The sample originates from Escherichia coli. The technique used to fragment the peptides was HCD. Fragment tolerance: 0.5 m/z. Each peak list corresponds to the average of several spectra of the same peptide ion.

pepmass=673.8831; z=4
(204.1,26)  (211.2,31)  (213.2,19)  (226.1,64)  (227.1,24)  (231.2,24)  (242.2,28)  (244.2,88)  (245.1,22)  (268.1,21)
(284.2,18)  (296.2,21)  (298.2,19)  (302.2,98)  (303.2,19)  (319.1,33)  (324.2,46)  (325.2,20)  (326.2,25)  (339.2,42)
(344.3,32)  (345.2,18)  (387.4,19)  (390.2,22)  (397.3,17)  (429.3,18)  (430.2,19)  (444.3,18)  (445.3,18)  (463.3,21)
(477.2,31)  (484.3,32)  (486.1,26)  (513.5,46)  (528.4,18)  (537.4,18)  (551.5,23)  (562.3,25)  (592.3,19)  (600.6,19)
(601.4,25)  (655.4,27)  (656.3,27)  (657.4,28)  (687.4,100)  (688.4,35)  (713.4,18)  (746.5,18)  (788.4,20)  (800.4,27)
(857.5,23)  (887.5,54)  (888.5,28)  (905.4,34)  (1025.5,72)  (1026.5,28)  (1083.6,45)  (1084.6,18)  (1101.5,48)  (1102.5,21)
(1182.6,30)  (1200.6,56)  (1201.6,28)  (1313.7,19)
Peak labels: 204.1 (y_2 +GK), 319.1 (y_3 +N(deam)), 390.2 (y_4 +A), 477.2 (y_5 +S), 687.4 (y_7 +PL), 800.4 (y_8 +L), 1025.5 (y_10 +PQ), 513.5 (y_10++), 231.2 (b_2 +ET), 905.4 (b_8), 1101.5 (b_10 +PV), 551.5 (b_10++), 1200.6 (b_11 +V), 1313.7 (b_12 +L), 213.2 (b_2-H2O), 326.2 (b_3-H2O), 887.5 (b_8-H2O), 1083.6 (b_10-H2O), 1182.6 (b_11-H2O), 344.3 (b_3 or y_7++), 657.4 (b_6-H2O or b_12++), 688.4 (y_7 iso1), 888.5 (b_8-H2O iso1), 1026.5 (y_10 iso1), 1084.6 (b_10-H2O iso1), 1102.5 (b_10 iso1), 1201.6 (b_11 iso1)
Likeliest peptide: ETLPPHMVPVVLLQLPQLPLSAN(deam)GK (0.99)
Modified residues: deamidation on N23
Formula: C124H206N30O34S
Share of listed intensity explained: 48%
Protein: Enterobactin synthase component F (entF, P11454)
Position in protein: 928-952
Order not fixed by the main ion series: E1-T2, L3-V8, P9-V10, L13-L15, P16-Q17, P19-L20, G24-K25